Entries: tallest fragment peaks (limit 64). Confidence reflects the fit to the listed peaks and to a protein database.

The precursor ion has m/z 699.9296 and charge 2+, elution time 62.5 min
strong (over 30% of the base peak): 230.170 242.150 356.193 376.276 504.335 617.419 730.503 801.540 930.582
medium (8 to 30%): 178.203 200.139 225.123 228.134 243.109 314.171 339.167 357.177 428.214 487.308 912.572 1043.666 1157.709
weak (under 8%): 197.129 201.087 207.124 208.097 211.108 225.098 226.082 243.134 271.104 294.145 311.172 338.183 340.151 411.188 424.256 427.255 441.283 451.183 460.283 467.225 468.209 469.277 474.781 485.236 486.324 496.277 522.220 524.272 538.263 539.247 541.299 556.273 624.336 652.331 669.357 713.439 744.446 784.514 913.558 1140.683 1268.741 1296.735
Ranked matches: {"IQNLEALLQK[TMT6plex]": 0.99}
Elemental formula: C60[13C]4H112N15[15N]O18
Calculated mass: 1397.8445 Da
Precursor error: +0.1 ppm
Intensity explained: 86%
Bonds covered: 8 of 9
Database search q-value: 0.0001
Protein: Early endosome antigen 1 (Eea1, Q8BL66)
Precursor neutral mass: 1397.845 Da
Order not fixed by the main ion series: I1-Q2
Peak assignments: 200.139 internal-NL-CO; 201.087 internal-EA; 225.123 b2-NH3; 228.134 internal-NL; 230.170 whole tag; 242.150 b2; 243.109 internal-QN; 243.134 internal-LE; 314.171 internal-LEA; 338.183 b3-H2O; 339.167 b3-NH3; 356.193 b3; 357.177 internal-NLE; 376.276 y1; 427.255 internal-LEAL; 428.214 internal-NLEA; 441.283 a4; 469.277 b4; 485.236 internal-QNLE; 486.324 y2-H2O; 487.308 y2-NH3; 504.335 y2; 617.419 y3; 652.331 b6-NH3; 669.357 b6; 730.503 y4; 784.514 y5-NH3; 801.540 y5; 912.572 y6-H2O; 913.558 y6-NH3; 930.582 y6; 1043.666 y7; 1140.683 y8-NH3; 1157.709 y8; 1268.741 y9-NH3

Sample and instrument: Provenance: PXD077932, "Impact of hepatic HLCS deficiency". Sample: Mus musculus. Sample conditions: run type: fraction series; material: liver; genotype: Hlcs floxed; time: 24 h fasted; tmt mix: eGFP-injected control and iCre-injected Hlcs liver knockout; fraction: 6. Digestion enzyme: trypsin. These are HCD spectra acquired on Orbitrap Fusion Lumos.